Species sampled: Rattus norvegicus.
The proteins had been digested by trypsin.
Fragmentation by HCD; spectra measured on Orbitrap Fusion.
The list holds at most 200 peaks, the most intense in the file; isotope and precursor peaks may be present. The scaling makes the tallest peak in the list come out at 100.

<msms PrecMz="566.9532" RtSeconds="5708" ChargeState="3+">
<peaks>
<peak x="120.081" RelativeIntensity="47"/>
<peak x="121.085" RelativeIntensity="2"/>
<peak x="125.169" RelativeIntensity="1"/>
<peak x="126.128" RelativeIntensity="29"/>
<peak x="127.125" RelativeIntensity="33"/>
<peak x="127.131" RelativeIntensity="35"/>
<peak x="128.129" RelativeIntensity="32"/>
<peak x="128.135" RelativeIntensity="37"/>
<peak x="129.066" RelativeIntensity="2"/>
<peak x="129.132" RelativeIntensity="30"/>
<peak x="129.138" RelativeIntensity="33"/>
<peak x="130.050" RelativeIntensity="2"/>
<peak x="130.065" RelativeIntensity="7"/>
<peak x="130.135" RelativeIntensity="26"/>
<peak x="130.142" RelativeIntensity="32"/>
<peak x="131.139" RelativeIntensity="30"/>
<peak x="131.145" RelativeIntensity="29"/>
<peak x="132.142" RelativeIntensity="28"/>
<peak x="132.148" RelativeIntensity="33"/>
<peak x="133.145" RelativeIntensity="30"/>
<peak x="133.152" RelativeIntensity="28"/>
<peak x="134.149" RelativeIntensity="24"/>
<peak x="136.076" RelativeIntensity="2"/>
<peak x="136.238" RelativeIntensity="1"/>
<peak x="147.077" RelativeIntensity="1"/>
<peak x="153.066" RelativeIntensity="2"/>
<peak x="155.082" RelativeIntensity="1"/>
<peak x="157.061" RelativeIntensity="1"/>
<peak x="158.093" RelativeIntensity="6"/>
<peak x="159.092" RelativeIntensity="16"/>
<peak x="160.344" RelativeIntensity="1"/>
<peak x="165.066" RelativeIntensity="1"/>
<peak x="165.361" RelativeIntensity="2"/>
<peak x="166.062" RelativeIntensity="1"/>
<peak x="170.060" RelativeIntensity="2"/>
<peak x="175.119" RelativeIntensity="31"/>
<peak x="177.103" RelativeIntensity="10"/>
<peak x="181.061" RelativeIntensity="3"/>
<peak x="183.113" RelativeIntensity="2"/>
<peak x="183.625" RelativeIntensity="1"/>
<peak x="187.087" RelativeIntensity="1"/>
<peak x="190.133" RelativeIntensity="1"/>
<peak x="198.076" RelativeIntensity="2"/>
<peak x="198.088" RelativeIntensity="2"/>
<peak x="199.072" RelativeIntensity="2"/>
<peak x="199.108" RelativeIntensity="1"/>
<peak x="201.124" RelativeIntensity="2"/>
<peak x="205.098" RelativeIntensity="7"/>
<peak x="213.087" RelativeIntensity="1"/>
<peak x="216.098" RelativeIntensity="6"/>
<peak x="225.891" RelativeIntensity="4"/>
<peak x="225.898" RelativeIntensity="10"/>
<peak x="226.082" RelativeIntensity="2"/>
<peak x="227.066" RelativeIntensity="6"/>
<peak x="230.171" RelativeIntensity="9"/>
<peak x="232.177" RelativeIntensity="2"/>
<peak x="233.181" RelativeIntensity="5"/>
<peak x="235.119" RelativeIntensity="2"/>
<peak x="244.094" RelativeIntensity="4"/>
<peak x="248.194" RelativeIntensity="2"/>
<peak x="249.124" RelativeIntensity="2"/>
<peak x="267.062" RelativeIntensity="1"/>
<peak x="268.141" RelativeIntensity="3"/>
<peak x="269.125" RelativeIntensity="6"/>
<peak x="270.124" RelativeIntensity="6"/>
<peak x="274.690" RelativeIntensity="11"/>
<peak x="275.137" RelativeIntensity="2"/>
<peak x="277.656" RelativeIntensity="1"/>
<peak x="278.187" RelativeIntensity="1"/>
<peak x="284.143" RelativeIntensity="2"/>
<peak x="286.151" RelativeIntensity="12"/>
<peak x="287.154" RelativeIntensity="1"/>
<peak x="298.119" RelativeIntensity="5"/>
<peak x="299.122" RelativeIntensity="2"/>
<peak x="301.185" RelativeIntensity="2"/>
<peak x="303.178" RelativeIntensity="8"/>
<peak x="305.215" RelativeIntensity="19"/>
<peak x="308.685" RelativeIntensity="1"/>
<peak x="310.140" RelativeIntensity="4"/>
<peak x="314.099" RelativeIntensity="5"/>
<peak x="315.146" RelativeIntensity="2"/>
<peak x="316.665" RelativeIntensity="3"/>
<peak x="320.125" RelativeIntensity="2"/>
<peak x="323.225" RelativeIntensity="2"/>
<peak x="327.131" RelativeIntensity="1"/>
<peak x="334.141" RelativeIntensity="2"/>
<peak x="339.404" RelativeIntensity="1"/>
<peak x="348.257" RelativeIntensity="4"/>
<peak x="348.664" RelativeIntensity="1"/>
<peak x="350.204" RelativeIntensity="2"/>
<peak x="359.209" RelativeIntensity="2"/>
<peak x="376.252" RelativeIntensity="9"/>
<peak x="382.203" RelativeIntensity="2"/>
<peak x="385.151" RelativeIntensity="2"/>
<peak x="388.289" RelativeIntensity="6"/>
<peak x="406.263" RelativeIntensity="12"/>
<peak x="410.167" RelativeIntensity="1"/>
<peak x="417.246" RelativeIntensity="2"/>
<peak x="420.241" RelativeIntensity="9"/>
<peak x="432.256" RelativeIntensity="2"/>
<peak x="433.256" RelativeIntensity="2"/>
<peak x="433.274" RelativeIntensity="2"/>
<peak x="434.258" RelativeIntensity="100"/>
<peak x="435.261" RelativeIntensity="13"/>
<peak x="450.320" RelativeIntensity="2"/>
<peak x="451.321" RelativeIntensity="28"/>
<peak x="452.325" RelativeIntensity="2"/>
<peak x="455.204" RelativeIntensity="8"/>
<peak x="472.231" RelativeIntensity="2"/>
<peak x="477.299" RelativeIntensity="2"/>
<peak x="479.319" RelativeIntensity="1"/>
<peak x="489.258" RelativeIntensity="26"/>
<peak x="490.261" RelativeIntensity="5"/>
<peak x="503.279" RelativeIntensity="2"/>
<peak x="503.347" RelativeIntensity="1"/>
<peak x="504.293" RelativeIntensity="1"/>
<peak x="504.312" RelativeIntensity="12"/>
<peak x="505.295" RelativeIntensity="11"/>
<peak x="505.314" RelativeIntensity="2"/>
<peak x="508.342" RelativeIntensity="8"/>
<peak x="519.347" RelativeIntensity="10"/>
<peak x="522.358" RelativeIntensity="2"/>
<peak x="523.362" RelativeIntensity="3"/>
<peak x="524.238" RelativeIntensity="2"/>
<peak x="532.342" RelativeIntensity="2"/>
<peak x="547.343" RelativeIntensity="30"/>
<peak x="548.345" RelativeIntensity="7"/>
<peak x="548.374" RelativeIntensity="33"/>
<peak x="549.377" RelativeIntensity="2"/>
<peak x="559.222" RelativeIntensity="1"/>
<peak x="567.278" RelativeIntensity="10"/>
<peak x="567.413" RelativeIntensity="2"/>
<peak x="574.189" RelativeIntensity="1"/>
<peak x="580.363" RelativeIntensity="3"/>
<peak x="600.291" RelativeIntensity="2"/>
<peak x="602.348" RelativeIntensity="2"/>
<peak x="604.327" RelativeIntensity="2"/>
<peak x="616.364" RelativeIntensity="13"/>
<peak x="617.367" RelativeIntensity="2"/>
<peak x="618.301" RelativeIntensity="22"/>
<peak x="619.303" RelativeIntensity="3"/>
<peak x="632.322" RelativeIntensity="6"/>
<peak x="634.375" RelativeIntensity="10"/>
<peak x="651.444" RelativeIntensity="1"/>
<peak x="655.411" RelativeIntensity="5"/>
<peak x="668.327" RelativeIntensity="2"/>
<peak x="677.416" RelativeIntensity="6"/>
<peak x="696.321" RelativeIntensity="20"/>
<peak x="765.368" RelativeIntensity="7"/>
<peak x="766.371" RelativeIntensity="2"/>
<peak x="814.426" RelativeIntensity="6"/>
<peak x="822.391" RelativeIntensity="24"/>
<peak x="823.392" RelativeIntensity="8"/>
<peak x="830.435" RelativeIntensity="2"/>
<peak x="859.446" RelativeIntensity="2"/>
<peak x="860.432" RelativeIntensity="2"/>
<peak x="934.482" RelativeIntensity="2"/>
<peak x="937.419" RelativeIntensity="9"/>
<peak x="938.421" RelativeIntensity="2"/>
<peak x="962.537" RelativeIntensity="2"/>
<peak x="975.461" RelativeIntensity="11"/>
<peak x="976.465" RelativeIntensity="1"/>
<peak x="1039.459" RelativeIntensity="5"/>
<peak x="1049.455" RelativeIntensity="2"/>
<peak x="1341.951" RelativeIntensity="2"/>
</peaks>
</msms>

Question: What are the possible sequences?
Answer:
- (+304.21)-EISQDGFEWQR: 99%

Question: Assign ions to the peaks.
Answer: 120.08 is imm. F, 121.09 is imm. F isotope, 126.13 is reporter, 127.13 is reporter, 127.13 is reporter, 128.13 is reporter, 128.14 is reporter, 129.13 is reporter, 129.14 is reporter, 130.14 is reporter, 130.14 is reporter, 131.14 is reporter, 131.15 is reporter, 132.14 is reporter, 132.15 is reporter, 133.15 is reporter, 133.15 is reporter, 134.15 is reporter, 158.09 is y1-NH3, 159.09 is imm. W, 175.12 is y1, 177.10 is int. GF-CO, 183.11 is int. IS-H2O, 198.09 is int. SQ-H2O, 201.12 is int. IS, 205.10 is int. GF, 216.10 is int. SQ, 244.09 is int. QD, 286.15 is y2-NH3, 287.15 is y2-NH3 isotope, 303.18 is y2, 305.22 is intact tag, 315.15 is int. WQ, 320.13 is int. DGF, 334.14 is int. GFE, 406.26 is a1, 434.26 is b1, 435.26 is b1 isotope, 472.23 is y3-NH3, 489.26 is y3, 490.26 is y3 isotope, 519.35 is a2, 524.24 is y8-H2O++, 547.34 is b2, 548.35 is b2 isotope, 600.29 is y4-H2O, 616.36 is b3-H2O, 617.37 is b3-H2O isotope, 618.30 is y4, 619.30 is y4 isotope, 634.38 is b3, 765.37 is y5, 766.37 is y5 isotope, 822.39 is y6, 823.39 is y6 isotope, 859.45 is b5-H2O, 860.43 is b5-NH3, 934.48 is b6, 937.42 is y7, 938.42 is y7 isotope